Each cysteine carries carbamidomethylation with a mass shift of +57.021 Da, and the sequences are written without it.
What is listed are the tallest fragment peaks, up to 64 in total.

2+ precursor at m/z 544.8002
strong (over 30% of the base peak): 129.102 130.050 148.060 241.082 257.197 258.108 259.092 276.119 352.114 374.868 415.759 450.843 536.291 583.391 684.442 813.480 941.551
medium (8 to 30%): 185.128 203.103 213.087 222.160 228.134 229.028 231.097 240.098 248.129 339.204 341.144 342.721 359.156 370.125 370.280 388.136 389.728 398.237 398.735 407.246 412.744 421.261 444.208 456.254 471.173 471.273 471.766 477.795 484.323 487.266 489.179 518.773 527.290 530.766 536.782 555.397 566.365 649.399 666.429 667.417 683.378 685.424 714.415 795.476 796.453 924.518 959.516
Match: KKLNVTEQE (confident)
Chemical formula: C46H81N13O17
Mass error: -1.4 ppm
Cleavages seen: 7 of 8
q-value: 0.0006
From protein: Alpha-enolase (ENO1, P06733)
Precursor neutral mass: 1087.586 Da
Stretches of unproven order: none
Annotation:
m/z 130.050: y1-18
m/z 148.060: y1
m/z 203.103: internal TE-28
m/z 213.087: internal TE-18
m/z 228.134: internal LN
m/z 231.097: internal TE
m/z 257.197: b2
m/z 258.108: y2-18
m/z 259.092: y2-17
m/z 276.119: y2
m/z 341.144: internal TEQ-18
m/z 342.721: b6(2+)
m/z 359.156: internal TEQ
m/z 370.280: b3
m/z 388.136: y3-17
m/z 398.237: b7-18(2+)
m/z 398.735: b7-17(2+)
m/z 407.246: b7(2+)
m/z 444.208: internal NVTE
m/z 471.273: b8(2+)
m/z 484.323: b4
m/z 489.179: y4-17
m/z 536.291: precursor-17(2+)
m/z 555.397: a5
m/z 566.365: b5-17
m/z 583.391: b5
m/z 666.429: b6-18
m/z 667.417: b6-17
m/z 684.442: b6
m/z 795.476: b7-18
m/z 796.453: b7-17
m/z 813.480: b7
m/z 924.518: b8-17

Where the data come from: The sample was taken from Homo sapiens. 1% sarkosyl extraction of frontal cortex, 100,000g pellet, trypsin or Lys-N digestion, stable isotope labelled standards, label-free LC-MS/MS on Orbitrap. The sample: material: frontal cortex; clinical group: Alzheimer's disease. Proteins were proteolysed with Lys-N. Tandem mass spectra were obtained on Orbitrap Eclipse by means of HCD fragmentation.